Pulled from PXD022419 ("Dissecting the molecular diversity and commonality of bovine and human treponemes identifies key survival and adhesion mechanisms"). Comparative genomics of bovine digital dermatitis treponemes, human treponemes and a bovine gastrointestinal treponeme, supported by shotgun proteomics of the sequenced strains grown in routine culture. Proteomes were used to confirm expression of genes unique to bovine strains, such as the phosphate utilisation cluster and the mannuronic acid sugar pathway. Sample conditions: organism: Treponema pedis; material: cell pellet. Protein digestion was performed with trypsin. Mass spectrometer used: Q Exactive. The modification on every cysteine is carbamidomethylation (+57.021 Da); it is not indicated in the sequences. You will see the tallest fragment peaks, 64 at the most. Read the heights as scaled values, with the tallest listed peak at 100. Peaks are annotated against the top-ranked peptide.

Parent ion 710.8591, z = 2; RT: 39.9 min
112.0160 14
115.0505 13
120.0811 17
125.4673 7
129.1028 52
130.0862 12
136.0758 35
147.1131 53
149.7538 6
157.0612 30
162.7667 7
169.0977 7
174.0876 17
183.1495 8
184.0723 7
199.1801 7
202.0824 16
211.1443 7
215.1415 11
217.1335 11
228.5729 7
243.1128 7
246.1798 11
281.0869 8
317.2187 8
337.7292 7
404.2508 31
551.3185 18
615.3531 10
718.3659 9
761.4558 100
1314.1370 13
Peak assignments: 120.0811: immonium F, 129.1028: y1-H2O+, 130.0862: y1-NH3+, 147.1131: y1+, 174.0876: a2+, 183.1495: int(PL-CO), 184.0723: b2-H2O+, 202.0824: b2+, 211.1443: int(PL), 246.1798: y2+, 317.2187: y3+, 404.2508: y4+, 551.3185: y5+, 615.3531: int(PLFSAV), 761.4558: y7+
Assignment: NSNNETPLFSAVK (confident)
Modified residues: none | Chemical formula: C61H97N17O22 | Precursor error: +3.0 ppm | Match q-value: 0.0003 | Precursor neutral mass: 1419.704 Da